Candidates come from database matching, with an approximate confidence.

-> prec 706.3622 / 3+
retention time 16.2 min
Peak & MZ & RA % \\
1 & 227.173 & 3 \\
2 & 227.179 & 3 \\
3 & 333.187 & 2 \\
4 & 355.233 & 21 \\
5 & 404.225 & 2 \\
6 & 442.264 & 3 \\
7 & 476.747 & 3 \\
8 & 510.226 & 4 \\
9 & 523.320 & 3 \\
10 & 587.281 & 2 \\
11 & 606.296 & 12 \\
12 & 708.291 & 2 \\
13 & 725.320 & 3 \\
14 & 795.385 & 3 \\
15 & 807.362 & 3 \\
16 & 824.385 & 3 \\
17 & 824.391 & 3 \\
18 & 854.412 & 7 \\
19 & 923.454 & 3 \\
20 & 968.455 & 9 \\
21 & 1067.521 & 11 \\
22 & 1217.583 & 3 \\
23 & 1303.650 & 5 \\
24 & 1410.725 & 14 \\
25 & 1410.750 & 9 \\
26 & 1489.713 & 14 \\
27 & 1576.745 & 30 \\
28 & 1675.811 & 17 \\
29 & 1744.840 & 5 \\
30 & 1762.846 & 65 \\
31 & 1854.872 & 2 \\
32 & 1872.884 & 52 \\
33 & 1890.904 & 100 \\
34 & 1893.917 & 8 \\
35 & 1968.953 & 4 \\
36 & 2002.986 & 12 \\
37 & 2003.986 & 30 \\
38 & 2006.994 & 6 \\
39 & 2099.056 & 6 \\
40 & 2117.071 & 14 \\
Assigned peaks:
ion	m/z
y3	333.187
y4	404.225
y5	606.296
y7	854.412
y8	968.455
y9	1067.521
y11	1303.650
y13	1489.713
y14	1576.745
y15	1675.811
y16	1762.846
y17	1890.904
y18	2003.986
b2	227.173
b3	355.233
b4	442.264
b13	1410.725
y16-H2O	1744.840
y17-H2O	1872.884
b5-H2O	523.320
parent	2117.071
Proposed peptide: IIQSVSGEHVVNFTW[Oxidation]AASR
Match confidence: fairly confident
Modifications: oxidation on W15; Intensity explained: 84%; Protein's organism: Akkermansia muciniphila; Measured neutral mass: 2116.065 Da; Residues the ladder does not order: G7-E8, H9-V10, A17-R19

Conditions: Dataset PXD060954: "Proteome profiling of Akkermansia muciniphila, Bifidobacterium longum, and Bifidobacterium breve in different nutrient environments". The sample comes from Akkermansia muciniphila ATCC BAA-835. Recorded for this sample: strain: ATCC BAA-835; treatment: monoculture; medium: BHI base medium; material: cell pellet; time: 24 h. Protease used: trypsin. MS instrument: timsTOF Pro.